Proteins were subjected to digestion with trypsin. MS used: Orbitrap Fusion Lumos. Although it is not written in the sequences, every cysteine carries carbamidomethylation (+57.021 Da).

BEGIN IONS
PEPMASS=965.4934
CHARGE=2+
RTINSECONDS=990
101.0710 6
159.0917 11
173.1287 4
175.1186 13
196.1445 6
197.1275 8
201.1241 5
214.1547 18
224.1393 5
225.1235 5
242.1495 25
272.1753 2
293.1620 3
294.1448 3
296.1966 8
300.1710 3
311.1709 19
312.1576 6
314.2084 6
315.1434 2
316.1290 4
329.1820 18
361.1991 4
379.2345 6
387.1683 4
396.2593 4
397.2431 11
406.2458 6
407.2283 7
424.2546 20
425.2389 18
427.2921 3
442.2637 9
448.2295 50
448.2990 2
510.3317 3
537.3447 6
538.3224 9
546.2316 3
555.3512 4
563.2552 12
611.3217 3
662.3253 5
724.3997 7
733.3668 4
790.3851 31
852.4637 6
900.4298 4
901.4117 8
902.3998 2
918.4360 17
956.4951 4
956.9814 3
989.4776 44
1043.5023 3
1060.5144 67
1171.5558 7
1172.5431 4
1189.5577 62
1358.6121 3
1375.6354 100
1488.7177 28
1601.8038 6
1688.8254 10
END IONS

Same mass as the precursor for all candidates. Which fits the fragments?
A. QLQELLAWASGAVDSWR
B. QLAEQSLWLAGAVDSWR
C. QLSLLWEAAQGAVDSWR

Which one? C, QLSLLWEAAQGAVDSWR. b and y ion matches: 9 for A, 10 for B and 19 for C.

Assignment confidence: confident
Fragment ions: 175.1186 y1, 361.1991 y2, 448.2295 y3, 563.2552 y4, 662.3253 y5, 733.3668 y6, 790.3851 y7, 918.4360 y8, 989.4776 y9, 1060.5144 y10, 1189.5577 y11, 1375.6354 y12, 1488.7177 y13, 1601.8038 y14, 1688.8254 y15, 242.1495 b2, 329.1820 b3, 442.2637 b4, 555.3512 b5, 546.2316 y4-NH3, 900.4298 y8-H2O, 901.4117 y8-NH3, 1171.5558 y11-H2O, 1172.5431 y11-NH3, 1358.6121 y12-NH3, 224.1393 b2-H2O, 225.1235 b2-NH3, 311.1709 b3-H2O, 312.1576 b3-NH3, 424.2546 b4-H2O, 425.2389 b4-NH3, 537.3447 b5-H2O, 538.3224 b5-NH3, 724.3997 b6-NH3, 852.4637 b7-H2O, 101.0710 a1, 214.1547 a2, 956.4951 precursor-H2O^2, 956.9814 precursor-NH3^2, 173.1287 int LS-CO, 201.1241 int LS, 272.1753 int LW-CO, 296.1966 int LSL-H2O, 300.1710 int LW, 314.2084 int LSL, 316.1290 int WE, 387.1683 int WEA, 427.2921 int LSLL, 159.0917 Imm-W